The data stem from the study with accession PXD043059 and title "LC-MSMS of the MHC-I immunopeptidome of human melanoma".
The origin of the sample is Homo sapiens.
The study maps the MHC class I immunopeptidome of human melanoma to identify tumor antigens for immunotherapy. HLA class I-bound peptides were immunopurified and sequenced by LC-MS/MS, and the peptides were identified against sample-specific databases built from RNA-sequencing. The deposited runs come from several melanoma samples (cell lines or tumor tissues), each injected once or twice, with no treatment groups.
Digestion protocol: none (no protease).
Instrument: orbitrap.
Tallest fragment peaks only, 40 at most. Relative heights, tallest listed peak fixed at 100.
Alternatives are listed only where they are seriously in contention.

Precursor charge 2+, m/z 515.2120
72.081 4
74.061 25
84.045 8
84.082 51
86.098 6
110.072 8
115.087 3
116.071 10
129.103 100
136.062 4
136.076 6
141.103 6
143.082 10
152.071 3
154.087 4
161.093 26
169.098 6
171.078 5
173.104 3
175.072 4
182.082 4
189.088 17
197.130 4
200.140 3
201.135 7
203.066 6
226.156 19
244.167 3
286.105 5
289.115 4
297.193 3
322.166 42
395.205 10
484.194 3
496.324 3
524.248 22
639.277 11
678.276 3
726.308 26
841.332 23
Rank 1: TSDSDEGRY
Confidence in the match: firm, 99%
Monoisotopic mass: 1028.4047 Da
Precursor mass error: +4.6 ppm
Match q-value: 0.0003
From protein: Proton myo-inositol cotransporter (SLC2A13, Q96QE2)
Residues: 618-626
Protein's organism: Homo sapiens
Peak identities: 182.082: y1, 395.205: y3, 524.248: y4, 639.277: y5, 726.308: y6, 841.332: y7, 189.088: b2, 171.078: b2-H2O, 286.105: b3-H2O, 74.061: a1, 161.093: a2, 84.045: imm(E-H2O), 136.076: imm(Y)